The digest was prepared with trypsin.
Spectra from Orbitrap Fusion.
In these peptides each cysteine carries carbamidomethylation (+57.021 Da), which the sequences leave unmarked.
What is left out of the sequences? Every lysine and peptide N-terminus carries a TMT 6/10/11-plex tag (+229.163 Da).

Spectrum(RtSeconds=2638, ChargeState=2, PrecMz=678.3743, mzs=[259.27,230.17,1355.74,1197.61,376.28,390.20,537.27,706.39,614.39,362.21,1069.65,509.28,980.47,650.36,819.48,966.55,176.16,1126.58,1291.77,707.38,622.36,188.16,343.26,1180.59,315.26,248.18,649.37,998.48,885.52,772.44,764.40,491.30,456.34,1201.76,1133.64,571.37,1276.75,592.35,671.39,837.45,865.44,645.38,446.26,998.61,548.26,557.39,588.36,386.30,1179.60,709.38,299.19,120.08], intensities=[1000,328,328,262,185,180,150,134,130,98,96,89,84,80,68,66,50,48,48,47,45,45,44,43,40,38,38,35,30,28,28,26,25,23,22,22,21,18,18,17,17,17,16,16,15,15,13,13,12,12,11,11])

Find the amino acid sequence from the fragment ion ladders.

Precursor (2+) at m/z 678.3743: neutral mass 1354.734 Da.

y ions: C-terminus first, starting mass water plus a proton (19.018):
y1 376.28: +357.26 = K(+229.16)
y2 491.30: +115.02 = D
y3 592.35: +101.05 = T
y4 649.37: +57.02 = G
y5 706.39: +57.02 = G
y6 819.48: +113.09 = L/I
y7 966.55: +147.07 = F
Mass difference, last y ion to MH+: 389.19 = C(+57.02) with the terminal +229.16

b ladder, read from the N-terminal end, beginning with a proton (1.007):
b1 390.20: +389.19 = C(+57.02) with the terminal +229.16
b2 537.27: +147.07 = F
b3 650.36: +113.09 = L/I
b4 707.38: +57.02 = G
b5 764.40: +57.02 = G
b6 865.44: +101.04 = T
b7 980.47: +115.03 = D
Remaining mass between the last b ion and MH+ - H2O: 357.26 = K(+229.16)

The peptide matched here is CFIGGTDK; its mass is calculated as 1354.732 Da. Caveat: nothing in these steps tells L from I.

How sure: confident
Annotation: 376.28 is y1, 491.30 is y2, 592.35 is y3, 649.37 is y4, 706.39 is y5, 819.48 is y6, 966.55 is y7, 390.20 is b1, 537.27 is b2, 650.36 is b3, 707.38 is b4, 764.40 is b5, 865.44 is b6, 980.47 is b7, 362.21 is a1, 509.28 is a2, 622.36 is a3, 837.45 is a6, 1355.74 is precursor, 120.08 is imm F, 230.17 is whole tag